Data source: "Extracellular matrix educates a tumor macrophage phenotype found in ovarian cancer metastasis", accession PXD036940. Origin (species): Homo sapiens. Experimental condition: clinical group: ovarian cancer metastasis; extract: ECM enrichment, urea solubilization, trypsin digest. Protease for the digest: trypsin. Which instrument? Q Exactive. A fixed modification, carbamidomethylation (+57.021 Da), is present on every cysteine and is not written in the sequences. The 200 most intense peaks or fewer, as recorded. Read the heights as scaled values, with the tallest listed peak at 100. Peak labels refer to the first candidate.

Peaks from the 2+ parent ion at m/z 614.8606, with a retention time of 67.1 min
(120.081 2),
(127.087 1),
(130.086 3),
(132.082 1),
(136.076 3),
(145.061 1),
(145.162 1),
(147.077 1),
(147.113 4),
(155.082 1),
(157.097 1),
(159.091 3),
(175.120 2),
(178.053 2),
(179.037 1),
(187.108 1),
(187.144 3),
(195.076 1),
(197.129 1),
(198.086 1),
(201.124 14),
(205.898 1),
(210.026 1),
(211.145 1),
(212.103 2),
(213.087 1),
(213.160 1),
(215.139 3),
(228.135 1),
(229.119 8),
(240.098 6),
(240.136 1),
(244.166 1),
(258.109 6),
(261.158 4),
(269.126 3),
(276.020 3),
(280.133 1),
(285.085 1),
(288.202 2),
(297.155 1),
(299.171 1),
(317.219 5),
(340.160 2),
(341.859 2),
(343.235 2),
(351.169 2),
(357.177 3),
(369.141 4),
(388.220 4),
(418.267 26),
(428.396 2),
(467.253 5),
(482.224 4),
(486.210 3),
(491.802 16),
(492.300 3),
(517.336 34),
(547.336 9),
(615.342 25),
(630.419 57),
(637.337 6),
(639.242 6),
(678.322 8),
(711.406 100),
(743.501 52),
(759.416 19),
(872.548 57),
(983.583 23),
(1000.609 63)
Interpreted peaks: 147.113 -> y1 +K, 317.219 -> y3 +GI, 418.267 -> y4 +T, 517.336 -> y5 +V, 630.419 -> y6 +L, 743.501 -> y7 +I, 872.548 -> y8 +E, 1000.609 -> y9 +Q, 229.119 -> b2 +VE, 357.177 -> b3 +Q, 130.086 -> y1-NH3, 983.583 -> y9-NH3, 491.802 -> y9-H2O++, 201.124 -> a2, 213.160 -> internal-LV, 240.098 -> internal-EQ-H2O, 258.109 -> internal-EQ, 492.300 -> y9-H2O++ isotope
Best hit: VEQEILVTGIK, 99%
Modifications: none; Formula: C55H97N13O18; Calculated mass: 1227.7075 Da; Error: -0.7 ppm; Bond coverage: 8 of 10; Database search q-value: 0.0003; Cleavage: one end was not made by the enzyme